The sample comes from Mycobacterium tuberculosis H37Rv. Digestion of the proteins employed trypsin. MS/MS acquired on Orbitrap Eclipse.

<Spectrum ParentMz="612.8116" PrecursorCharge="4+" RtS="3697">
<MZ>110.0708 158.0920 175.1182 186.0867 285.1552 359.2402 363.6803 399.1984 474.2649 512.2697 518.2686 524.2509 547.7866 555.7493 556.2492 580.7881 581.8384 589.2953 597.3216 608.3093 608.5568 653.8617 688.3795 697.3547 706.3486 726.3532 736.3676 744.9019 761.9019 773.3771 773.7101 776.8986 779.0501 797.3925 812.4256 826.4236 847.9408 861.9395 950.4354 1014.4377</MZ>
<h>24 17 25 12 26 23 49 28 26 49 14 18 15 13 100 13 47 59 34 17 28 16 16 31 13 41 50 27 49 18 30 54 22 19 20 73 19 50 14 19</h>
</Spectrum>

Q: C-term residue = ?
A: Arginine, written R.

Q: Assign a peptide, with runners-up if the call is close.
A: {"RLQAERPGDAVLSEEAHDDLAR": "99%"}

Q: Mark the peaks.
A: 826.42 b15^2+, 589.30 y5, 861.94 b16^2+, 512.27 b9^2+, 363.68 y6^2+, 761.90 b14^2+, 726.35 y6, 597.32 b11^2+, 608.56 precursor-17^4+, 399.20 y7^2+, 474.26 y4, 175.12 y1, 110.07 imm H, 359.24 y3, 797.39 y7, 608.31 precursor-18^4+, 158.09 y1-17, 653.86 b12^2+, 688.38 b13-18^2+, 547.79 b10^2+